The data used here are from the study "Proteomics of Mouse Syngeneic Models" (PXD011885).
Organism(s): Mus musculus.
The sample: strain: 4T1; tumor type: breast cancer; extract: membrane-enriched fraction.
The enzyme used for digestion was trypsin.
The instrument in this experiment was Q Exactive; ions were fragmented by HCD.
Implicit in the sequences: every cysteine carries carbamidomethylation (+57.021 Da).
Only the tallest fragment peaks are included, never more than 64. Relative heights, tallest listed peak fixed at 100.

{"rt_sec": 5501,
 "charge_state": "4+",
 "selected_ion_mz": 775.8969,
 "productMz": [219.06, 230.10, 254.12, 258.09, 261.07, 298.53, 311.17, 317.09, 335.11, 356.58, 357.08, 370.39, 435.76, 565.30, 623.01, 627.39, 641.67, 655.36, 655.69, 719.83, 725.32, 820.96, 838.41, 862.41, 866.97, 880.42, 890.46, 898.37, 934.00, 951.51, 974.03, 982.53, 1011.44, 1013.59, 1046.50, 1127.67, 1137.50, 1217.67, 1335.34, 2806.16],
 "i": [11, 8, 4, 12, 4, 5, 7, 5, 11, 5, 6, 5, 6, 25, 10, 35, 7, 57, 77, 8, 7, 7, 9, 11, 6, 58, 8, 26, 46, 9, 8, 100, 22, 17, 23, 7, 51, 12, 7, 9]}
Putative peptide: SLSPHAGTEPCPPEAAVCLLNGSKPVNLGK
Est. probability: 60%
Precursor neutral mass: 3099.558 Da
Annotation:
* 230.10 = int PC-CO
* 258.09 = int PC
* 311.17 = int PVN
* 565.30 = int PPEAAV
* 623.01 = y18+++
* 627.39 = y6
* 655.36 = y19+++
* 655.69 = y19+++ M+1
* 820.96 = y16++
* 862.41 = b9-H2O
* 880.42 = b9
* 934.00 = y18++
* 974.03 = y19-NH3++
* 982.53 = y19++
* 1137.50 = b11